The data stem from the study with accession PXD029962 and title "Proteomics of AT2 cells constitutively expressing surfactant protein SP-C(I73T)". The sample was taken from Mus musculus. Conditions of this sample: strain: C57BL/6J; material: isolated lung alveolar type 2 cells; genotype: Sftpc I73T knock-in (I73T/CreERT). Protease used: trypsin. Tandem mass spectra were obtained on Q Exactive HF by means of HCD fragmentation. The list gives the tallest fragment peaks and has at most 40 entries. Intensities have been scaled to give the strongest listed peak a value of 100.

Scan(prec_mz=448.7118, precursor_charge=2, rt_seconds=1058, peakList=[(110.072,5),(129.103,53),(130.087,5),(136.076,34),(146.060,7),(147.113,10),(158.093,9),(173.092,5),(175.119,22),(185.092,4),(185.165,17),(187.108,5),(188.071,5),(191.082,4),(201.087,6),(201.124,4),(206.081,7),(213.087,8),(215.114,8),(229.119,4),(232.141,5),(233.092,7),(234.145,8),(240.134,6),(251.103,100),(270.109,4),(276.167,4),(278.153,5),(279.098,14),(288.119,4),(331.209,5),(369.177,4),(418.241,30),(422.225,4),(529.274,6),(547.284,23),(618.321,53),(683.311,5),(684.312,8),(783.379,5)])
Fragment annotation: 136.076 immonium Y, 158.093 y1-17, 173.092 int AE-28, 175.119 y1, 187.108 int SV, 201.087 int AE, 215.114 y2-17, 232.141 y2, 251.103 a2, 270.109 int AES-18, 279.098 b2, 288.119 int AES, 331.209 y3, 418.241 y4, 529.274 y5-18, 547.284 y5, 618.321 y6
ID: DYAESVGR
Reliability: 0.99
Modifications: none
Elemental formula: C37H57N11O15
Monoisotopic mass: 895.4036 Da
Intensity explained: 64%
Source protein: Nuclear receptor coactivator 5 (Ncoa5, Q91W39)
Protein's organism: Mus musculus
Measured neutral mass: 895.409 Da